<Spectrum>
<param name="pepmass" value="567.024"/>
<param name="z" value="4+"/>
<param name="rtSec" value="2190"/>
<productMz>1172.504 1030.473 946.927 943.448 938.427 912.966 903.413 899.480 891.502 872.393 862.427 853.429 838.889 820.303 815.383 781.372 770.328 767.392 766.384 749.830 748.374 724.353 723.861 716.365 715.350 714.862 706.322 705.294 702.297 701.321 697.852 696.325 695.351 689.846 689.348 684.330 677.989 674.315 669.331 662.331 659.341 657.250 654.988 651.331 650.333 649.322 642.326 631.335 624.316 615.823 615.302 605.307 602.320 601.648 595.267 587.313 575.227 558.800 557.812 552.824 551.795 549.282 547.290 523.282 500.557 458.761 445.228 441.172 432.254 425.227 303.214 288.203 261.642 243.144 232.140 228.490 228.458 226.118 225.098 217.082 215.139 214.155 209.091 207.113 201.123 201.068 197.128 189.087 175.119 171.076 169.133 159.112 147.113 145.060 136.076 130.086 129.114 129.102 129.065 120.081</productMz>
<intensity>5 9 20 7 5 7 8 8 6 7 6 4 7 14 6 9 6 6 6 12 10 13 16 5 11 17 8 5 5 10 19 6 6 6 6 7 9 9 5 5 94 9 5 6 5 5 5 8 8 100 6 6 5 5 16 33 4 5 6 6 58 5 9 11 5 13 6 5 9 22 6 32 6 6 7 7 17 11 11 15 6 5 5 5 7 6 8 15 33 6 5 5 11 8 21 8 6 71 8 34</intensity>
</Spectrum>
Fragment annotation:
mz,ion
147.113,y_1 +K
303.214,y_2 +R
432.254,y_3 +E
547.290,y_4 +D
624.316,y_10++
697.852,y_11++ +F
748.374,y_12++ +T
862.427,y_14++ +DL
912.966,y_15++ +T
217.082,b_2 +SE
441.172,b_4 +SH
657.250,b_6 +TD
770.328,b_7 +L
129.102,y_1-H2O
130.086,y_1-NH3
689.348,y_11-NH3++
853.429,y_14-H2O++
189.087,a_2
120.081,imm. F
129.114,imm. R
689.846,y_11-NH3++ isotope
Top hit: SESHTDLTFSRELTNDERK
How sure: 99%
Modified residues: none | Calculated mass: 2264.0669 Da | Matched intensity: 22% | Backbone bonds with an ion: 11 of 18 | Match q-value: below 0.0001 | Protein: NF-kappa-B-repressing factor (NKRF, O15226) | Taxon: Homo sapiens | Observed mass: 2264.067 Da | Stretches of unproven order: S1-E2, S3-H4, S10-N15

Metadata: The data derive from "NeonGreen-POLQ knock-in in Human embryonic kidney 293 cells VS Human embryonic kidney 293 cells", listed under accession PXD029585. The sample was taken from Homo sapiens. Sample conditions: strain: HEK-293T; material: nuclear extract; extract: mNeonGreen-Trap immunoprecipitation. The protease used was trypsin. The spectra come from Orbitrap Exploris 480, and fragmentation was by HCD.